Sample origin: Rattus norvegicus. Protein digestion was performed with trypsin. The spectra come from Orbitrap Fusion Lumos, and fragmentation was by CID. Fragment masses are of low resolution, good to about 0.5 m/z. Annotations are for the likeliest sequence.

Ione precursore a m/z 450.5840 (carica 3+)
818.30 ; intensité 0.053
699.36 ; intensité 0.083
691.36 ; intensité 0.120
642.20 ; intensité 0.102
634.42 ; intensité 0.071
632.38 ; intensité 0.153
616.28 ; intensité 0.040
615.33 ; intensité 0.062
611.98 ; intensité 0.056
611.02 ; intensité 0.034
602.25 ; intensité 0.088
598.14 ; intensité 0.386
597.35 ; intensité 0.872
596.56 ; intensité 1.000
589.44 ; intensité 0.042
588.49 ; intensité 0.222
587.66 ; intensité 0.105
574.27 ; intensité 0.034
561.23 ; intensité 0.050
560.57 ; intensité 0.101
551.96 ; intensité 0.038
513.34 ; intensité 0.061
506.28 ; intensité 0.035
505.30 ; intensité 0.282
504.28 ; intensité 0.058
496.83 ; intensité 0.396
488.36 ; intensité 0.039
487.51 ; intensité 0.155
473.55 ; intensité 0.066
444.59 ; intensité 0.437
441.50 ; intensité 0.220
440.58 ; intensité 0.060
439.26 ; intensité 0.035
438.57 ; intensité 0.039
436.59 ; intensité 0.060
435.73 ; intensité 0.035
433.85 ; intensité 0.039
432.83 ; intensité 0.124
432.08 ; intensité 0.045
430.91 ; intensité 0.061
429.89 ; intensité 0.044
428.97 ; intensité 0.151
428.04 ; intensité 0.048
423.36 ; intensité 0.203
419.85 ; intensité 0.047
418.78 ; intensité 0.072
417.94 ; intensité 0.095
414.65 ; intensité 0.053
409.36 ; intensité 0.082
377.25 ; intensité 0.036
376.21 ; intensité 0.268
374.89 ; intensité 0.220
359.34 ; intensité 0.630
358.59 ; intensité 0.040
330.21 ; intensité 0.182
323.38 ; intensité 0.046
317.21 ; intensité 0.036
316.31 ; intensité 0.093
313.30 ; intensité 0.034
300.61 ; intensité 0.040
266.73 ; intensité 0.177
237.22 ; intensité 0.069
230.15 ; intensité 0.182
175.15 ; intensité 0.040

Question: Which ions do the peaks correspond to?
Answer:
| m/z | ion |
|---|---|
| 376.21 | y1 |
| 505.30 | y2 |
| 634.42 | y3 |
| 691.36 | y4 |
| 439.26 | y6++ |
| 330.21 | b4++ |
| 423.36 | b6++ |
| 444.59 | parent-H2O+++ |
| 377.25 | y1 13C |
| 506.28 | y2 13C |

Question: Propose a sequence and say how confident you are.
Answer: (+229.16)-SRGEGEEK(+229.16)
Match confidence: 99%